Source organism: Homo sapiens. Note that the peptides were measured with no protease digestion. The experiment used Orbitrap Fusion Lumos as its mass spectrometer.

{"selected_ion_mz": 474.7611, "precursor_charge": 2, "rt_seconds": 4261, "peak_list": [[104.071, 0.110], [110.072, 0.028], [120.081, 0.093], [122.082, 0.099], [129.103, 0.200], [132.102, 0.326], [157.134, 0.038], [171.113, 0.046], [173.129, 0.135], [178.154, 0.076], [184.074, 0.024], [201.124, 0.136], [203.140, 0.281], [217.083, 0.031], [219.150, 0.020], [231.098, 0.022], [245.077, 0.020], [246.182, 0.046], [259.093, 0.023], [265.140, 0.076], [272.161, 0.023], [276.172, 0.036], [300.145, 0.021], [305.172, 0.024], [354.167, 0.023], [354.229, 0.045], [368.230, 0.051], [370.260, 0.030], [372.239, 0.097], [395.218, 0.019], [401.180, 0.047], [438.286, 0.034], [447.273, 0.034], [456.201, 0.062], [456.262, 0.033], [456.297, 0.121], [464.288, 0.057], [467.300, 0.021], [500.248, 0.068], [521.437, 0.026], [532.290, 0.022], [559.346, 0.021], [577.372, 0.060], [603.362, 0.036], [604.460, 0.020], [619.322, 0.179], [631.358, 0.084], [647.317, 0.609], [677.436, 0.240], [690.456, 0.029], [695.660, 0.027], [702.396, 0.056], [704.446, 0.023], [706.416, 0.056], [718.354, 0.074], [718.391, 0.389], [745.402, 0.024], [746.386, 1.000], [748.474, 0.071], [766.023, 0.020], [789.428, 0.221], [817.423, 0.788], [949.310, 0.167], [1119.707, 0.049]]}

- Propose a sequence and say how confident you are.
  - DERVFVAL 99%

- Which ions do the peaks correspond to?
  F immonium = 120.08 | y1 = 132.10 | int. VA = 171.11 | y2 = 203.14 | a2 = 217.08 | b2 = 245.08 | b3 = 401.18 | b4 = 500.25 | int. ERVF = 532.29 | a5 = 619.32 | b5 = 647.32 | y6 = 704.45 | a6 = 718.39 | b6 = 746.39 | a7 = 789.43 | b7 = 817.42

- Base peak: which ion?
  Ion: b6. m/z: 746.386. Corresponds to the first 6 residues (DERVFV), charge 1+.